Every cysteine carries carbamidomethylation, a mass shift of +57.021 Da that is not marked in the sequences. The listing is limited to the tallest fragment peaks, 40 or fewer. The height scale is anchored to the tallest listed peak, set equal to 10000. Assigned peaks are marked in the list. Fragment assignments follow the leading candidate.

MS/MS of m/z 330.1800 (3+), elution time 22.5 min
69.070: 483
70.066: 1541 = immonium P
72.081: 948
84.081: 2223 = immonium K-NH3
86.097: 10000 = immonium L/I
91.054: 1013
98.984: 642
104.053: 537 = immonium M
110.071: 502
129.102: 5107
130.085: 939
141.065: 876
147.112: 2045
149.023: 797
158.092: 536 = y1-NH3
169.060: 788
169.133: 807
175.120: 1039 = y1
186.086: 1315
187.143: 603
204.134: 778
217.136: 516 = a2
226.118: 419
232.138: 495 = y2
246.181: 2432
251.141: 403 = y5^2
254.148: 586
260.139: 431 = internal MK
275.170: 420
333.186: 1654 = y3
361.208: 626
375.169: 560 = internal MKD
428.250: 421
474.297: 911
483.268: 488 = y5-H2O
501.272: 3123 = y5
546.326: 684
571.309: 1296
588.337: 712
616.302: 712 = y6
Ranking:
#1 IMKDPATGR [0.99]
Mods: none; Molecular formula: C41H73N13O13S; Calculated mass: 987.5172 Da; Mass error: +1.0 ppm; Bonds covered: 5 of 8; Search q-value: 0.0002; From protein: Nuclear polyadenylated RNA-binding protein 4 (HRP1, Q99383); Location: 190-198; Protein's organism: Saccharomyces cerevisiae; Neutral mass: 987.518 Da

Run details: The biological source of the sample is Saccharomyces cerevisiae. Sample conditions: strain: S288c (ATCC 204508); material: tryptic digest of whole cells with spiked-in protein digests; spike-in mixture: sample 1. The enzyme used for digestion was trypsin. Spectra from Q Exactive, fragmentation method HCD.